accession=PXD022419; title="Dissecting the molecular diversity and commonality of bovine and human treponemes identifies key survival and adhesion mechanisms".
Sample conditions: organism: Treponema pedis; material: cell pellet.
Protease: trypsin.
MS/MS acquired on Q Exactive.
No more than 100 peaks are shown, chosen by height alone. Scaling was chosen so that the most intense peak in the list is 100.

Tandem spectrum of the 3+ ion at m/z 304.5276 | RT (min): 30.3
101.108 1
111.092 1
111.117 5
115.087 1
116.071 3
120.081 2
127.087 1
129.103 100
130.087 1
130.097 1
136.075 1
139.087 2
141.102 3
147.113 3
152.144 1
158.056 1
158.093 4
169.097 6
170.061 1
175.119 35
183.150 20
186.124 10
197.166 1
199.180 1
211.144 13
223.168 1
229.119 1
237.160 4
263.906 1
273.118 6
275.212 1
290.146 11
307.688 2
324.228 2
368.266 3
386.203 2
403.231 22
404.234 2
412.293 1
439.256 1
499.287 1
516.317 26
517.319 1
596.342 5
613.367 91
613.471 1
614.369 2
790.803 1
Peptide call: LGKPLIDR - high
PTMs: none | Calculated mass: 910.5600 Da | Precursor mass error: +1.1 ppm | Share of listed intensity explained: 64% | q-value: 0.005 | Measured neutral mass: 910.561 Da | Order not shown by the fragments: L1-K3
Peak identities: 101.108 = immonium K; 141.102 = b3-H2O++; 158.093 = y1-NH3; 175.119 = y1; 183.150 = internal PL-CO; 186.124 = internal GK; 211.144 = internal PL; 229.119 = internal ID; 273.118 = y2-NH3; 290.146 = y2; 324.228 = internal PLI; 386.203 = y3-NH3; 403.231 = y3; 404.234 = y3 13C; 439.256 = internal PLID; 499.287 = y4-NH3; 516.317 = y4; 517.319 = y4 13C; 596.342 = y5-NH3; 613.367 = y5; 614.369 = y5 13C